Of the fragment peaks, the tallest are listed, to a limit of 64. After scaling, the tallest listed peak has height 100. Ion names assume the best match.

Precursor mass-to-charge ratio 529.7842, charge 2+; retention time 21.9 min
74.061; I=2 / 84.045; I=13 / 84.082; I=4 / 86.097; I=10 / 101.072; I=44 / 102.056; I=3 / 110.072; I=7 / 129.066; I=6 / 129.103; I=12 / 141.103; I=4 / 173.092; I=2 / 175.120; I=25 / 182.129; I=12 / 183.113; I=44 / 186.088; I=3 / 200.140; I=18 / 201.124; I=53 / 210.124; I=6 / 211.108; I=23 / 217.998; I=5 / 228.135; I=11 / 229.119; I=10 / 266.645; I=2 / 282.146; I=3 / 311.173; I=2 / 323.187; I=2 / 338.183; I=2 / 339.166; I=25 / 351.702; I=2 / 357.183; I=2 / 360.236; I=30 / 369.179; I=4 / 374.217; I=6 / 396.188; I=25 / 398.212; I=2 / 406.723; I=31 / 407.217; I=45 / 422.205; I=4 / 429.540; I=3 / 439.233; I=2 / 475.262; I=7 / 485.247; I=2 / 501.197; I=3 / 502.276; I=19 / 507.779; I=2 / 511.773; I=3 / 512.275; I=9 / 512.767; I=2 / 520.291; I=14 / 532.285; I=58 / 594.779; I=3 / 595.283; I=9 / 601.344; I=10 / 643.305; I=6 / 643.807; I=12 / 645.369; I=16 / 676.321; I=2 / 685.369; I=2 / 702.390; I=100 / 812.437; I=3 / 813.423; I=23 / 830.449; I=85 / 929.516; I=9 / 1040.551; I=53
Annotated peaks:
mz,ion
84.05,imm(E-H2O)
84.08,imm(K-NH3)
86.10,imm(L/I)
101.07,imm(Q)
102.06,a(1)
175.12,y(1)
186.09,int. QG
200.14,int. VQ-CO
201.12,a(2)
211.11,b(2)-H2O
228.14,int. VQ
229.12,b(2)
266.65,y(5)++
323.19,y(6)++
339.17,b(3)-H2O
351.70,y(7)++
360.24,y(3)
396.19,b(4)-H2O
406.72,y(8)-H2O++
407.22,y(8)-NH3++
475.26,y(4)
532.29,y(5)
645.37,y(6)
685.37,y(7)-NH3
702.39,y(7)
812.44,y(8)-H2O
813.42,y(8)-NH3
830.45,y(8)
929.52,y(9)
Possible identities: {"EVQGLGDGKR": 0.99}
Elemental formula: C43H75N15O16; Calculated monoisotopic mass: 1057.5516 Da; Mass error: +2.1 ppm; Backbone bonds with an ion: 8 of 9; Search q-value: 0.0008; Taxon: Homo sapiens; Order taken from the database: G8-K9

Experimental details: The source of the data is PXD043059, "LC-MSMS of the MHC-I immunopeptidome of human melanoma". Source organism: Homo sapiens. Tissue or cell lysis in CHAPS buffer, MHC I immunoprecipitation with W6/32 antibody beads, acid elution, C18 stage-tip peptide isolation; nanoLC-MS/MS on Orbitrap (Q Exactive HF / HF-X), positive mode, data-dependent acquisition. Data were acquired on peptides that had not been treated with a protease.